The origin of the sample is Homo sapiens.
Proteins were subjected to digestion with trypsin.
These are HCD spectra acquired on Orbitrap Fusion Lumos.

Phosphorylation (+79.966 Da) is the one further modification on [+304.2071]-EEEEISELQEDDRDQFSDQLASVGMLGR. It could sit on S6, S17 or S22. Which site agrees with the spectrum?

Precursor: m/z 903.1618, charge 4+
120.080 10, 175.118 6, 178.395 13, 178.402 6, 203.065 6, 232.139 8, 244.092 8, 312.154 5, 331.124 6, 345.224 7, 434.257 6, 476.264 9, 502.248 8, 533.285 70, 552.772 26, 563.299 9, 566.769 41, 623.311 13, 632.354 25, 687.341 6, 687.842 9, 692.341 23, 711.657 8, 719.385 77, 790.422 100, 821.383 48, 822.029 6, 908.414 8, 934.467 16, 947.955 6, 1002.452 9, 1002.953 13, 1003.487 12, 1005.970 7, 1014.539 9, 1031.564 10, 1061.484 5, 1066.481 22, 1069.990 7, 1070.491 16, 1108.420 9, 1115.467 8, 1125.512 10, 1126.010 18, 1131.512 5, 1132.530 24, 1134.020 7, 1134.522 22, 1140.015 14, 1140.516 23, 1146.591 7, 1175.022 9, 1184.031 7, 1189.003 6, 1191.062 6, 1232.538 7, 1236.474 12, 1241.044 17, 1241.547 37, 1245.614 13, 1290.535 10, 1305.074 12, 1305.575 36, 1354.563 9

S6 accounts for y19^2 at 1069.990, b15^2 at 1115.467 and y20^2 at 1134.020, which S17 cannot do. It is S6, and not S22, that fits y7 at 719.385, y8 at 790.422 and y10 at 1031.564. Modification site S6, peptide [+304.2071]-EEEEIS[+79.9663]ELQEDDRDQFSDQLASVGMLGR.

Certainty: almost certain, 99%
Peak assignments:
- Imm-F, 120.080
- y1, 175.118
- internal-SD, 203.065
- y2, 232.139
- internal-DQ, 244.092
- internal-SDQ, 331.124
- y3, 345.224
- b1, 434.257
- y4, 476.264
- y5, 533.285
- b2, 563.299
- y6, 632.354
- b3, 692.341
- y7, 719.385
- y8, 790.422
- b4, 821.383
- b5, 934.467
- y17^2, 947.955
- b14-98^2, 1002.452
- b14-98^2 13C, 1002.953
- b6-98, 1003.487
- y10-17, 1014.539
- y10, 1031.564
- y19-17^2, 1061.484
- b15-98^2, 1066.481
- y19^2, 1069.990
- y19^2 13C, 1070.491
- b15^2, 1115.467
- y20-17^2, 1125.512
- y20-17^2 13C, 1126.010
- b7-98, 1132.530
- y20^2, 1134.020
- b16-98^2, 1140.015
- b16-98^2 13C, 1140.516
- y11, 1146.591
- b16^2, 1189.003
- b18-98^2, 1241.044
- b18-98^2 13C, 1241.547
- b8-98, 1245.614
- b19-98^2, 1305.074